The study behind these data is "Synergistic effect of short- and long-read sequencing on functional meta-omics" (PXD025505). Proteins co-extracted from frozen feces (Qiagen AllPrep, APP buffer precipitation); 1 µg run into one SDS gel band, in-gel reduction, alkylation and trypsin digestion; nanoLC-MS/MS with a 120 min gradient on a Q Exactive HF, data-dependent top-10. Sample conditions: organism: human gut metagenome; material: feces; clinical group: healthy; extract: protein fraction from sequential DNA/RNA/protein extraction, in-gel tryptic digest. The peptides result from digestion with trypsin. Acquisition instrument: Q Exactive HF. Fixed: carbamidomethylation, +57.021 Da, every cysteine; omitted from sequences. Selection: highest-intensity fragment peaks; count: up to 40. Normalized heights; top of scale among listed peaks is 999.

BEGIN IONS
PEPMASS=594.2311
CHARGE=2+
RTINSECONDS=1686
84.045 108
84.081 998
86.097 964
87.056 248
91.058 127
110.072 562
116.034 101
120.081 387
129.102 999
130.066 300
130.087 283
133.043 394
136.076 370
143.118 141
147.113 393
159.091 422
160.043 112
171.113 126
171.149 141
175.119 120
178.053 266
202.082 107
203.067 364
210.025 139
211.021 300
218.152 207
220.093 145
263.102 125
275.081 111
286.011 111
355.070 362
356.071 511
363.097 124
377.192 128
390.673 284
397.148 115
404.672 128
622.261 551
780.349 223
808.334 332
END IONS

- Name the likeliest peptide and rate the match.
  DSGHGPAWCNS
Estimated confidence: 99%
Alternatives: none

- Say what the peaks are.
  220.093 is y2; 203.067 is b2; 397.148 is b4; 622.261 is b7; 808.334 is b8; 404.672 is b8++; 202.082 is y2-H2O; 363.097 is y3-NH3; 780.349 is a8; 87.056 is imm N; 110.072 is imm H; 133.043 is imm C(cam); 159.091 is imm W